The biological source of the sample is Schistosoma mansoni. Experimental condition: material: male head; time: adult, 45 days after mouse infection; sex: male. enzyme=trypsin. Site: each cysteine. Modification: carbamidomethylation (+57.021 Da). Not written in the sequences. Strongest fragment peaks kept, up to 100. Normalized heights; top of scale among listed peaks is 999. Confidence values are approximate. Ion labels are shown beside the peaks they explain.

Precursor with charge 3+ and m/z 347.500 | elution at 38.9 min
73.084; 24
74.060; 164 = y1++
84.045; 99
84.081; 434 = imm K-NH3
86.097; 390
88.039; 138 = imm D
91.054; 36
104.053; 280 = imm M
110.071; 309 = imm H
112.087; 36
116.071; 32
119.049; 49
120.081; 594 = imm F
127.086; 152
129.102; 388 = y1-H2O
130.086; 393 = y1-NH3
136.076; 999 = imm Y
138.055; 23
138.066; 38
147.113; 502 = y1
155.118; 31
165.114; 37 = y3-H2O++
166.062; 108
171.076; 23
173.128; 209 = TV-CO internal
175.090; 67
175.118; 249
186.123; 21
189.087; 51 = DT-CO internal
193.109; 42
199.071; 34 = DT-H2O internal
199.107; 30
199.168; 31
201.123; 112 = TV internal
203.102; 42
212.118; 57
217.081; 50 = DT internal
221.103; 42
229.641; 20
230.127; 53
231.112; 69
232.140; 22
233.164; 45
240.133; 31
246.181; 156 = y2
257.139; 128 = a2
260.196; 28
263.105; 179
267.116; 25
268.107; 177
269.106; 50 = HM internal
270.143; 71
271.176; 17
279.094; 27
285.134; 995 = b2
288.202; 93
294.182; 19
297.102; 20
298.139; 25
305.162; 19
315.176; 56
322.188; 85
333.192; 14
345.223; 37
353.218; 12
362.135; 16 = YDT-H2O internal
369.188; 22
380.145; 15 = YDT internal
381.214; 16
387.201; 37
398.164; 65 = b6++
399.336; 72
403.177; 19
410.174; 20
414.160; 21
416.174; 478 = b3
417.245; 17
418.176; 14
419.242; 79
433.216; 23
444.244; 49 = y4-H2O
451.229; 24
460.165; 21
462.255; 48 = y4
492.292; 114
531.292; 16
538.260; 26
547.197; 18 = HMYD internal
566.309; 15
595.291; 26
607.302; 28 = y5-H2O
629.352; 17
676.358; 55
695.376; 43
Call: FHMYDTVK (confidence 99%)
Chemical formula: C48H69N11O13S
Monoisotopic mass: 1039.4797 Da
Share of listed intensity explained: 66%
Bonds covered: 5 of 7
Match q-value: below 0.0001
Source protein: Succinate dehydrogenase [ubiquinone] flavoprotein subunit, mitochondrial (G4LY63)
Protein's organism: Schistosoma mansoni
Order not shown by the fragments: F1-H2, D5-T6